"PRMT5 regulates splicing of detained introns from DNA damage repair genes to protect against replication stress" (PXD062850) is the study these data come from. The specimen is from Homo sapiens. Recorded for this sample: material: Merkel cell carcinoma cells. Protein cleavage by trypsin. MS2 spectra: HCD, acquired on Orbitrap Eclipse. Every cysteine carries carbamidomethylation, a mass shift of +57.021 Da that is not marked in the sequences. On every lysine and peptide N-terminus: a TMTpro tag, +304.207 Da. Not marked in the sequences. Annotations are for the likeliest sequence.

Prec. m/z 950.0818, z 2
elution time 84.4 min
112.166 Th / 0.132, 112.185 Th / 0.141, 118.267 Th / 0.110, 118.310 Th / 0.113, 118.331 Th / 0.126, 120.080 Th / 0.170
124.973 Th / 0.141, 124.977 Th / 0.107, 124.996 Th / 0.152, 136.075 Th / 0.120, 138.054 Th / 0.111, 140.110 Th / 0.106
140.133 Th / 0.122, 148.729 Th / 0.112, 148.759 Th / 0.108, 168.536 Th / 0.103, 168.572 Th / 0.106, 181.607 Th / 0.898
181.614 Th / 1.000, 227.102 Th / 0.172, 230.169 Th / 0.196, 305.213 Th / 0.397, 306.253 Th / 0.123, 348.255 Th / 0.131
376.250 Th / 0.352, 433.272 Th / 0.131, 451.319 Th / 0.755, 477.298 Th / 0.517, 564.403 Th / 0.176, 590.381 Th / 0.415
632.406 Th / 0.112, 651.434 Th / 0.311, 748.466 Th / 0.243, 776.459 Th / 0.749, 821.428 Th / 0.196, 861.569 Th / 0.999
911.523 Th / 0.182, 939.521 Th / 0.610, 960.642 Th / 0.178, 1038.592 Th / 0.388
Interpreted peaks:
451.319	y1
564.403	y2
651.434	y3
861.569	y5
960.642	y6
376.250	b1
477.298	b2
590.381	b3
776.459	b4
939.521	b5
1038.592	b6
348.255	a1
748.466	a4
911.523	a5
136.075	imm. Y
305.213	whole tag
Hits:
1. ATLWYVPLSLK (confidence 99%)
Formula: C80[13C]14H149N15[15N]4O21
Calculated mass: 1898.1527 Da
Precursor mass error: -1.9 ppm
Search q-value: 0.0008
Species: Homo sapiens